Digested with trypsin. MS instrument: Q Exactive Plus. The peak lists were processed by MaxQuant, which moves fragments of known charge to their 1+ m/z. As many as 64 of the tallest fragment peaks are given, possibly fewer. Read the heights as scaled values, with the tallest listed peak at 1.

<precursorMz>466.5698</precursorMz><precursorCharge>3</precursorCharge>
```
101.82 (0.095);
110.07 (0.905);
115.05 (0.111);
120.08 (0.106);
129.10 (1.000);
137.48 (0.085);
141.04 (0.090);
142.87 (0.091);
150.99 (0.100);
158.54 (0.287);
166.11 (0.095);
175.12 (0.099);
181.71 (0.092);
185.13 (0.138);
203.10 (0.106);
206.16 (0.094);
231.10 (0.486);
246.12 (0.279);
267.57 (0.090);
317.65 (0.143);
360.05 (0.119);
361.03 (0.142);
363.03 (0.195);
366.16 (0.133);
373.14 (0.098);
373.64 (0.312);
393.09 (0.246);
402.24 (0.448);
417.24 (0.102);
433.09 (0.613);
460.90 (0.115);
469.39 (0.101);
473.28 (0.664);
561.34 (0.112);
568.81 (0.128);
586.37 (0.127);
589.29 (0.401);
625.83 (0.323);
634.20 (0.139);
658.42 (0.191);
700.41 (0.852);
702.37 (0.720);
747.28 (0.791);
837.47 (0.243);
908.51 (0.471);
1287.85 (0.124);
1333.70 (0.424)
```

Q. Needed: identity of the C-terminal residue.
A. R, that is, arginine.

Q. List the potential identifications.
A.
  M(+15.99)NDIAHNLAQVR, probability 99%

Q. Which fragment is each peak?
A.
  110.07 imm. H
  175.12 y1
  402.24 y3
  460.90 p-17^3
  473.28 y4
  568.81 y10^2
  586.37 y5
  625.83 y11^2
  700.41 y6
  837.47 y7
  908.51 y8

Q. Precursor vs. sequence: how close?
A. m/z (calc) = 466.5700; error = -0.4 ppm.

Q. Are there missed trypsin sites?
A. No missed cleavages.